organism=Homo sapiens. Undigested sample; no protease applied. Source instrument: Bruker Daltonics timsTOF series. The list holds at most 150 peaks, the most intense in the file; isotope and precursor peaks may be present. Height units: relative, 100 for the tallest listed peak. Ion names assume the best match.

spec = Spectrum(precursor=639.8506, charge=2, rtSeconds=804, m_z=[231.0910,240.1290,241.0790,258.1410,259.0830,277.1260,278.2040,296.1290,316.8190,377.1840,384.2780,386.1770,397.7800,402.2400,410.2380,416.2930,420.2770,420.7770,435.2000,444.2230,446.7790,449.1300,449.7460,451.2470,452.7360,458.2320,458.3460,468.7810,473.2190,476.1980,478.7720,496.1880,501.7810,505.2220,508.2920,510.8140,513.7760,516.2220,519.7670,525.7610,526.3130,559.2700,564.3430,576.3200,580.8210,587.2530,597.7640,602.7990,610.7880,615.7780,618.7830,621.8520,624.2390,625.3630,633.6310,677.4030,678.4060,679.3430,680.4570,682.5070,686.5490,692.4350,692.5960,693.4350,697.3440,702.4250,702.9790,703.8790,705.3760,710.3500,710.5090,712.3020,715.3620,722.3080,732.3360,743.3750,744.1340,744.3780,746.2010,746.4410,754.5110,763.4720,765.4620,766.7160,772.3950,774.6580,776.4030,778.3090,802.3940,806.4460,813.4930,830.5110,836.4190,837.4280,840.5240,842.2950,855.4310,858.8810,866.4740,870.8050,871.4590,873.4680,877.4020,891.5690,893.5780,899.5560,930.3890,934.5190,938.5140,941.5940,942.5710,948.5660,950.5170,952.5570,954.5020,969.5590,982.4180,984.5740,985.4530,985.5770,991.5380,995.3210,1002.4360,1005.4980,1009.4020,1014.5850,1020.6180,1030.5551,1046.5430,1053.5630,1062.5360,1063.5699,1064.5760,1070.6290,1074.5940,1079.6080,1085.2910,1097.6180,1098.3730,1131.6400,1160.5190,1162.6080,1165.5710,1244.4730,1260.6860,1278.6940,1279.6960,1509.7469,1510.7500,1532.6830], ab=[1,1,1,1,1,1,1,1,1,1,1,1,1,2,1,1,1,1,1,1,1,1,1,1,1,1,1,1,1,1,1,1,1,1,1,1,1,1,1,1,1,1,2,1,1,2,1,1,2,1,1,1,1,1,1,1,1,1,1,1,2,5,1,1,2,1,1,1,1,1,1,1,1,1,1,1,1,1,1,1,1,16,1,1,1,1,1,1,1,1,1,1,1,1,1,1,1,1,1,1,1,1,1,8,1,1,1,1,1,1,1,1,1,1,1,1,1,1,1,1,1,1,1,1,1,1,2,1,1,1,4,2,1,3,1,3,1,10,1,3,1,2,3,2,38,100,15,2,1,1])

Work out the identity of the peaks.
| m/z | ion |
|---|---|
| 564.3430 | y4 |
| 692.4350 | y5 |
| 763.4720 | y6 |
| 891.5690 | y7 |
| 1020.6180 | y8 |
| 510.8140 | y8++ |
| 516.2220 | b4 |
| 587.2530 | b5 |
| 715.3620 | b6 |
| 871.4590 | b7 |
| 1097.6180 | b9 |
| 746.4410 | y6-NH3 |
| 1131.6400 | y9-H2O |
| 241.0790 | b2-H2O |
| 697.3440 | b6-H2O |
| 1079.6080 | b9-H2O |
| 231.0910 | a2 |
| 559.2700 | a5 |
| 1278.6940 | precursor |
| 693.4350 | y5 M+1 |
| 1279.6960 | precursor M+1 |

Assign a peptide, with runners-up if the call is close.
* EEEKAKRLLY, almost certain, 99%

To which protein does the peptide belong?
Zinc finger protein 385A (ZNF385A, Q96PM9), residues 193 to 202; number of other genes with the same peptide: 1.